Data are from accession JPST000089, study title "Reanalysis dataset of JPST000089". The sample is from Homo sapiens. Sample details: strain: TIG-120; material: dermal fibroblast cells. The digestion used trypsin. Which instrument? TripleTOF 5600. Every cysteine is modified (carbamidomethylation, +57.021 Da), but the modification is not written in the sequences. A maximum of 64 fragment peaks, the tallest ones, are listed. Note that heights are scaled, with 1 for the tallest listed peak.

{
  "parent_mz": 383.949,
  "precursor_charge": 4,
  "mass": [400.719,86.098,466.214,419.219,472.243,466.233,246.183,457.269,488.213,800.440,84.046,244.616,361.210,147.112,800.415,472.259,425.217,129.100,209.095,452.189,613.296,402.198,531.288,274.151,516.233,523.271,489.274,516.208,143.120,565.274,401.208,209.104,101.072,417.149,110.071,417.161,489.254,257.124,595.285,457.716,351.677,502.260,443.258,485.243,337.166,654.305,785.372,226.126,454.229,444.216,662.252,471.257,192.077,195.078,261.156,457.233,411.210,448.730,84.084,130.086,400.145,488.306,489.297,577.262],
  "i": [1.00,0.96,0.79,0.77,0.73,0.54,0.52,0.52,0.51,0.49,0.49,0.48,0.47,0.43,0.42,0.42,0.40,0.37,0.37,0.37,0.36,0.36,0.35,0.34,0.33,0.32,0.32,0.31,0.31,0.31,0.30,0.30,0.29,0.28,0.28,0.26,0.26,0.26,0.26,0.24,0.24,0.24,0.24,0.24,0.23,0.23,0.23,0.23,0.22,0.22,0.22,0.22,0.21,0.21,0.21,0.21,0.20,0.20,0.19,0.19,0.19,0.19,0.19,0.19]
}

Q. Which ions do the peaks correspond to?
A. {"147.112": "y1 +K", "246.183": "y2 +V", "361.210": "y3 +D", "489.274": "y4 +Q", "209.104": "b2 +AH", "337.166": "b3 +Q", "452.189": "b4 +D", "565.274": "b5 +I", "402.198": "b7++ +HT", "466.214": "b8++ +Q", "130.086": "y1-NH3", "471.257": "y4-H2O", "472.243": "y4-NH3", "785.372": "b7-H2O", "457.716": "b8-NH3++", "84.046": "immonium Q-NH3", "86.098": "immonium L/I", "101.072": "immonium Q", "110.071": "immonium H"}

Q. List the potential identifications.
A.
#1 AHQDIHTQLQDVK [very high]

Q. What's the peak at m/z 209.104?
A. The peak at m/z 209.104 is the ion b2, which here means the first 2 residues (AH), charge 1+.

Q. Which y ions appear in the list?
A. y1, y2, y3 and y4.

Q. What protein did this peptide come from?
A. Golgi integral membrane protein 4 (GOLIM4, O00461), residues 188 to 200.

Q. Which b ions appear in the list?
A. b2, b3, b4, b5, b7 and b8.